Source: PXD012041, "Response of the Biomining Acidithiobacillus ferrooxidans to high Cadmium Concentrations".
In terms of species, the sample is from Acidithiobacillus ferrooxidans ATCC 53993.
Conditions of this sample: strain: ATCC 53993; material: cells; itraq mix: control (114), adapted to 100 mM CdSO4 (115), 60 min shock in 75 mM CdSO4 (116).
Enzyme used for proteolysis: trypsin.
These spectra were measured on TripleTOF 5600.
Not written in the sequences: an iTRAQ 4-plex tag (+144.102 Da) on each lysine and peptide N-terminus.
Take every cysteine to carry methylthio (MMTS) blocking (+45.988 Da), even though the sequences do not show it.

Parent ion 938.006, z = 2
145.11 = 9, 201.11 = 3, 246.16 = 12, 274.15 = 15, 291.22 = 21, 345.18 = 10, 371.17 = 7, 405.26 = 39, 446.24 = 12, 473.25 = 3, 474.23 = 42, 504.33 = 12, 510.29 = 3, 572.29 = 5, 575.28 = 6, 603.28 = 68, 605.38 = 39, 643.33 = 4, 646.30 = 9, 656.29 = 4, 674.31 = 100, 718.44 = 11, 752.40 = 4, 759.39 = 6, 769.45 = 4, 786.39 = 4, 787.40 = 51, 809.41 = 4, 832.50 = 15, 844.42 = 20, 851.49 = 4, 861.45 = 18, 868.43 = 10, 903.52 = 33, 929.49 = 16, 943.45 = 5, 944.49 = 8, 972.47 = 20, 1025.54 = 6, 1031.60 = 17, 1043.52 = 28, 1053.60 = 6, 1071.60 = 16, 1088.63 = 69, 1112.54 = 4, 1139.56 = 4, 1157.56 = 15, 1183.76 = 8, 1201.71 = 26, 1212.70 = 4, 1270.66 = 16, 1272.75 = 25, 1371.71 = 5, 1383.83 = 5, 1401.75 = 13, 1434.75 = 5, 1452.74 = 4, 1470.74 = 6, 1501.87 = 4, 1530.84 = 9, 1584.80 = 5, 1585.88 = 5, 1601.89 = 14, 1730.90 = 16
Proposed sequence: EAEEALGQANITVNK (prob. 99%)
Cleavages seen: 14 of 14 | From protein: Serine hydroxymethyltransferase (glyA, B5ELV3) | Position in protein: 329-343 | Order not fixed by the main ion series: none
Marked peaks:
- 291.22: y1
- 405.26: y2
- 504.33: y3
- 605.38: y4
- 832.50: y6
- 903.52: y7
- 1031.60: y8
- 1088.63: y9
- 1201.71: y10
- 1272.75: y11
- 1530.84: y13
- 1601.89: y14
- 274.15: b1
- 474.23: b3
- 603.28: b4
- 674.31: b5
- 787.40: b6
- 844.42: b7
- 972.47: b8
- 1043.52: b9
- 1157.56: b10
- 1270.66: b11
- 1371.71: b12
- 1470.74: b13
- 1584.80: b14
- 1071.60: y9-NH3
- 1139.56: b10-H2O
- 1452.74: b13-H2O
- 246.16: a1
- 446.24: a3
- 929.49: parent-NH3 2+
- 371.17: int(GQAN)
- 145.11: intact tag